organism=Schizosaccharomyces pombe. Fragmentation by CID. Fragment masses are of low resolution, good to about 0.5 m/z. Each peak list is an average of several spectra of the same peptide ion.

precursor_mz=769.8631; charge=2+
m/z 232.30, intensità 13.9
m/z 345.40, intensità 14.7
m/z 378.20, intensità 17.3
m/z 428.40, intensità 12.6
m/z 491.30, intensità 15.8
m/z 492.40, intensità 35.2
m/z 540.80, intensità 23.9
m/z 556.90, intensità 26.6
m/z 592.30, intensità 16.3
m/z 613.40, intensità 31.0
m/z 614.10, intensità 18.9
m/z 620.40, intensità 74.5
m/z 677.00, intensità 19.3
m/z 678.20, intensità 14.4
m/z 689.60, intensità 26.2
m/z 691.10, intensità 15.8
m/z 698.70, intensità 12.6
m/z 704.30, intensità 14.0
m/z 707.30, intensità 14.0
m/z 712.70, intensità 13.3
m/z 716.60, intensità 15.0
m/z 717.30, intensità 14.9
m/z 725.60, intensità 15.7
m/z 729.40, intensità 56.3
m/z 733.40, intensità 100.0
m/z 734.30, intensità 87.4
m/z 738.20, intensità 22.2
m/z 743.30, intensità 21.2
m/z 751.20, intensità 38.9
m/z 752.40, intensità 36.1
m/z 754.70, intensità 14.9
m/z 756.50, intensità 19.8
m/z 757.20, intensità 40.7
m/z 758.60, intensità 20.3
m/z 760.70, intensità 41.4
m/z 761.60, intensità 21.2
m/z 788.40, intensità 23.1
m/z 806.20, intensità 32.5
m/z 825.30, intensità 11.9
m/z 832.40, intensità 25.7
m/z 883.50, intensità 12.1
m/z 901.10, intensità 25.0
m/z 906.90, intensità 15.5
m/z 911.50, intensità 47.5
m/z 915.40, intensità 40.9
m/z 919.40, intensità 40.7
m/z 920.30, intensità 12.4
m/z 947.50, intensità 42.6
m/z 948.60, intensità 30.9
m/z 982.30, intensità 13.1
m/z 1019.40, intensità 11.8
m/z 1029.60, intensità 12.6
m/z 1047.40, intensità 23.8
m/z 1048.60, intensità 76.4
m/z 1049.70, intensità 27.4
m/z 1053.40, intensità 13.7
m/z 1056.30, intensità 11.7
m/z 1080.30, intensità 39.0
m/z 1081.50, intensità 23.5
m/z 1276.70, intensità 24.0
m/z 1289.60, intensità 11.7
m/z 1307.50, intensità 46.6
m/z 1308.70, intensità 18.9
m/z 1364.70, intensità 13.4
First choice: DM[Oxidation]DLTDVLQM[Oxidation]LGR - 99%
Modified residues: oxidation on M2 and oxidation on M10; Chemical formula: C62H107N17O24S2; Bond coverage: 11 of 12; Protein match: RQC trigger complex helicase rqt2 (rqt2, O60072); Species: Schizosaccharomyces pombe; Residues the ladder does not order: D1-M2
Marked peaks:
232.30 y2+
345.40 y3+
378.20 b3+
491.30 b4+
492.40 y4+
592.30 b5+
620.40 y5+
707.30 b6+
733.40 y6+
760.70 parent-H2O++
788.40 b7-H2O+
806.20 b7+
832.40 y7+
919.40 b8+
920.30 b8+ iso1
947.50 y8+
948.60 y8+ iso1
1029.60 b9-H2O+
1047.40 b9+
1048.60 y9+
1049.70 y9+ iso1
1276.70 y11+
1289.60 b11-H2O+
1307.50 b11+
1308.70 b11+ iso1
1364.70 b12+